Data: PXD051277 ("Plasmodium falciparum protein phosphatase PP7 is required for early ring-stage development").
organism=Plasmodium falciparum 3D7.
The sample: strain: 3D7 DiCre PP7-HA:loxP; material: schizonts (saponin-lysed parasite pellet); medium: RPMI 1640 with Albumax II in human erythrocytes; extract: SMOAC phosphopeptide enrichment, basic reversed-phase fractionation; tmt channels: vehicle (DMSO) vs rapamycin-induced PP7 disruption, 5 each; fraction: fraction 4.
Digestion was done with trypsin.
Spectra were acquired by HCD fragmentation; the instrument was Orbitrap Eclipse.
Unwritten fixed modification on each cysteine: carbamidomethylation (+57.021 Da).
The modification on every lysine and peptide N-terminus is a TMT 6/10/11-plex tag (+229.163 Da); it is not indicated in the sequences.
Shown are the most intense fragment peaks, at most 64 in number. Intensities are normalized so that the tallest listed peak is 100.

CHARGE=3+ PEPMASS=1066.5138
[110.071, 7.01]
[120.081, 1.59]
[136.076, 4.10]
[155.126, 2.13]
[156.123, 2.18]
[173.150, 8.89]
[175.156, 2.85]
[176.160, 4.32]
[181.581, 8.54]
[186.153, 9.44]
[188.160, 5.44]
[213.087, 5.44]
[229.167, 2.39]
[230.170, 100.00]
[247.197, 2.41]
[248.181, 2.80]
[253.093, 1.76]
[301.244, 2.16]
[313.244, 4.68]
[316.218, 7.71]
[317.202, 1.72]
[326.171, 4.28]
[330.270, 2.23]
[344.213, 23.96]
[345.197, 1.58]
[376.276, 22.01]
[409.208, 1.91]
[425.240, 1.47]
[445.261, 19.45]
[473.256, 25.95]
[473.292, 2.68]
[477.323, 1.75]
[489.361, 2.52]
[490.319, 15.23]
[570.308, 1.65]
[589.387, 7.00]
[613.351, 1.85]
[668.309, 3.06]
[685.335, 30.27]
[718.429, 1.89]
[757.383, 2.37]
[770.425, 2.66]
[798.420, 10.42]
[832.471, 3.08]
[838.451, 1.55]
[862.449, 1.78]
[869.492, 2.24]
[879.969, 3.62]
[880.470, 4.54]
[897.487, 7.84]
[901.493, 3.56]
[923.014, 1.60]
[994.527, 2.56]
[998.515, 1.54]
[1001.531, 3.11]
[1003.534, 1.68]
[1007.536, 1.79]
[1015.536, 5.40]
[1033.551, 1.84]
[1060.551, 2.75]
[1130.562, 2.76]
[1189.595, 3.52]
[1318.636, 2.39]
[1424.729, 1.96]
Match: NEPDIVYEEKT[+79.9663]IDNS[+79.9663]NEVNK
Reliability: 0.99
Formula: C123[13C]12H218N29[15N]3O52P2
Calculated monoisotopic mass: 3196.5187 Da
Explained intensity: 76%
Protein: Uncharacterized protein (PF3D7_1445700, Q8IL16)
Protein positions: 39-58
Species: Plasmodium falciparum
Observed mass: 3196.520 Da
Ions assigned: 136.076 -> imm Y | 213.087 -> int(PD) | 230.170 -> whole tag | 316.218 -> a1 | 326.171 -> int(PDI) | 344.213 -> b1 | 376.276 -> y1 | 425.240 -> int(PDIV) | 445.261 -> a2 | 473.256 -> b2 | 473.292 -> y2-NH3 | 490.319 -> y2 | 570.308 -> b3 | 589.387 -> y3 | 668.309 -> b4-NH3 | 685.335 -> b4 | 718.429 -> y4 | 770.425 -> a5 | 798.420 -> b5 | 832.471 -> y5 | 838.451 -> b10++ | 869.492 -> a6 | 879.969 -> b11-H3PO4++ | 880.470 -> b11-H3PO4++ isotope | 897.487 -> b6 | 901.493 -> y6-H3PO4 | 1015.536 -> y7-H3PO4 | 1060.551 -> b7 | 1130.562 -> y8-H3PO4 | 1189.595 -> b8 | 1318.636 -> b9